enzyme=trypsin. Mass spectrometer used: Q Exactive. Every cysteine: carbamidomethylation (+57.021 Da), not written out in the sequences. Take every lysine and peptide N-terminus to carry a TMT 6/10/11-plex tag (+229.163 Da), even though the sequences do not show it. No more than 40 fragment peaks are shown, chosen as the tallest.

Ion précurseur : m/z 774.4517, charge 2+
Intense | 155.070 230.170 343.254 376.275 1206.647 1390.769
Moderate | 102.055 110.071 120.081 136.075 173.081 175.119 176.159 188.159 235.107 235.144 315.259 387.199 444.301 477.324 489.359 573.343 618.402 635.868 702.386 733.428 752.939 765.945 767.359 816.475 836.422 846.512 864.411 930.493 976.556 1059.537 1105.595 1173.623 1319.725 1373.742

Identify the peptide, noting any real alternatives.
ITEEIDELK
Match confidence: very high, 99%
Next best: n/a

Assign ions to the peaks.
y1 376.275
y2 489.359
y3 618.402
y4 733.428
y5 846.512
b1 343.254
b2 444.301
b3 573.343
b4 702.386
b6 930.493
b7 1059.537
a1 315.259
imm E 102.055
tag ion 230.170

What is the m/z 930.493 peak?
m/z 930.493 is due to b6, that is, the first 6 residues (ITEEID), charge 1+.

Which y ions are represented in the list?
y1, y2, y3, y4 and y5.

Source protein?
ODAD1 central coiled coil region domain-containing protein (NEMVEDRAFT_v1g213633, A7SKE0), residues 3 to 11.

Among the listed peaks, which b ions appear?
b1, b2, b3, b4, b6 and b7.